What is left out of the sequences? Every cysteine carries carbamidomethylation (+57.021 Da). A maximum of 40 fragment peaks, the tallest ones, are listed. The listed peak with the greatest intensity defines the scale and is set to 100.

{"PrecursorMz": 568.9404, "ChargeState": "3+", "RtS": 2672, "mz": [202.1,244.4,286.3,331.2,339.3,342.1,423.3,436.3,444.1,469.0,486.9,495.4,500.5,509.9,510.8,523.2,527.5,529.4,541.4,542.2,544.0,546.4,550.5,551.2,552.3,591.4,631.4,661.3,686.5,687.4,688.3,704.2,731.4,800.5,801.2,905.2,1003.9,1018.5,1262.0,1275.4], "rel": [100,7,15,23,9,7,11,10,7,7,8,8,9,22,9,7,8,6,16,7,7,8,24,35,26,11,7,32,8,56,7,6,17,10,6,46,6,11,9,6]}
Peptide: DIM(+15.99)DAVDEIGADISPK (0.90)
Mods: oxidation on M3
Formula: C71H117N17O29S
Precursor mass error: +4.1 ppm
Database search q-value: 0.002
Source protein: Aminopyrimidine aminohydrolase (tenA, A0A136WI61)
Taxon: Anaerotignum neopropionicum
Measured neutral mass: 1703.799 Da
Fragment ions:
244.4,y2
331.2,y3
509.9,b9 2+
529.4,b10-H2O 2+
541.4,y5-H2O
542.2,y5-H2O iso1
631.4,b12 2+
661.3,b6
687.4,y7
688.3,y7 iso1
731.4,b14 2+
800.5,y8
905.2,b8
1018.5,b9

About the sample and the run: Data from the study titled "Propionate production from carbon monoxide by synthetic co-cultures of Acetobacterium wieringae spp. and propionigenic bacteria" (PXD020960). Species in the dataset: Acetobacterium wieringae and Anaerotignum neopropionicum DSM 3847. For digestion, trypsin was used. MS2 spectra: CID, acquired on LTQ Orbitrap. MS2 resolution: low (0.5 m/z tolerance).